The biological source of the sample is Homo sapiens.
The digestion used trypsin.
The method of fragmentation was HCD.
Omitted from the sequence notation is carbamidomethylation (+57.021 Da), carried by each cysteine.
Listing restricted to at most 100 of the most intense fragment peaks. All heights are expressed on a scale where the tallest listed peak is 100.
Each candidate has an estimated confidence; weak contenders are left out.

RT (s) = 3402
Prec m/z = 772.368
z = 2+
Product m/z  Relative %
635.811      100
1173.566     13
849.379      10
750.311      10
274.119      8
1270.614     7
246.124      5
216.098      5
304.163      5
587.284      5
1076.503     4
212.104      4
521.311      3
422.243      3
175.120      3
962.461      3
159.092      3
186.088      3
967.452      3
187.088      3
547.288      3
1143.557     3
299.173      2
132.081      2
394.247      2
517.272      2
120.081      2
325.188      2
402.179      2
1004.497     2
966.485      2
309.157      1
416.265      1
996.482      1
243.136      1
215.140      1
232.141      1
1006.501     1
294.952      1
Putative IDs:
- SWPPNIVGMEEER: 0.99
Chemical formula: C67H102N18O22S; Matched intensity: 81%; Organism: Homo sapiens; Order not shown by the fragments: S1-W2, G8-E11
Marked peaks:
- 175.12: y1
- 304.16: y2
- 750.31: y6
- 849.38: y7
- 962.46: y8
- 1076.50: y9
- 1173.57: y10
- 587.28: y10++
- 1270.61: y11
- 635.81: y11++
- 274.12: b2
- 246.12: a2
- 212.10: int. PN
- 309.16: int. PPN
- 325.19: int. PNI
- 422.24: int. PPNI
- 521.31: int. PPNIV
- 159.09: imm(W)